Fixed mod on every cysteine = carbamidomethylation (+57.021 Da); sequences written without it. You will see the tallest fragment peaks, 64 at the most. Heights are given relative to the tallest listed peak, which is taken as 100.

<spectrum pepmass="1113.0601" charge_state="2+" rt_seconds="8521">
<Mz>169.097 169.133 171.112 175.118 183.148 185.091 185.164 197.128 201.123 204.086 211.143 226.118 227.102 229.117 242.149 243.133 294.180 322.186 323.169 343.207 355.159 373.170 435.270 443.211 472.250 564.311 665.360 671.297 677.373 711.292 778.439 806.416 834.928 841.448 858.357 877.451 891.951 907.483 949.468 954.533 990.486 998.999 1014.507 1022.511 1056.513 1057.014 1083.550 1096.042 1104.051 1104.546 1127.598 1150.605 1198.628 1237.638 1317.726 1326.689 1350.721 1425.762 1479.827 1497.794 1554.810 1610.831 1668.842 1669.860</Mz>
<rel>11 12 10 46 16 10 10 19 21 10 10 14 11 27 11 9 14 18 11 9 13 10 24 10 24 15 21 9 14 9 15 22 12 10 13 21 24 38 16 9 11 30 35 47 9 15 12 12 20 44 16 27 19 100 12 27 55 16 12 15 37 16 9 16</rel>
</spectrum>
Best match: IDVDNNGFISKDELTELFR
How sure: confident
Chemical formula: C98H153N25O34; Monoisotopic mass: 2224.1012 Da; Precursor error: +2.0 ppm; Explained intensity: 62%; Species: Sparus aurata; Observed mass: 2224.106 Da; Residues the ladder does not order: none
Matched peaks: 175.118 is y1 | 322.186 is y2 | 435.270 is y3 | 564.311 is y4 | 665.360 is y5 | 778.439 is y6 | 907.483 is y7 | 1022.511 is y8 | 1150.605 is y9 | 1237.638 is y10 | 1350.721 is y11 | 1497.794 is y12 | 1554.810 is y13 | 1668.842 is y14 | 834.928 is y14++ | 891.951 is y15++ | 949.468 is y16++ | 998.999 is y17++ | 1056.513 is y18++ | 229.117 is b2 | 443.211 is b4 | 671.297 is b6 | 990.486 is y17-NH3++ | 711.292 is b7-NH3 | 858.357 is b8-NH3 | 201.123 is a2 | 1104.051 is p-H2O++ | 1104.546 is p-NH3++ | 243.133 is internal-EL | 355.159 is internal-KDE-H2O | 373.170 is internal-KDE | 1057.014 is y18++ isotope

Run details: The sample was obtained from Sparus aurata. The protease here was trypsin. The spectra were recorded on Q Exactive.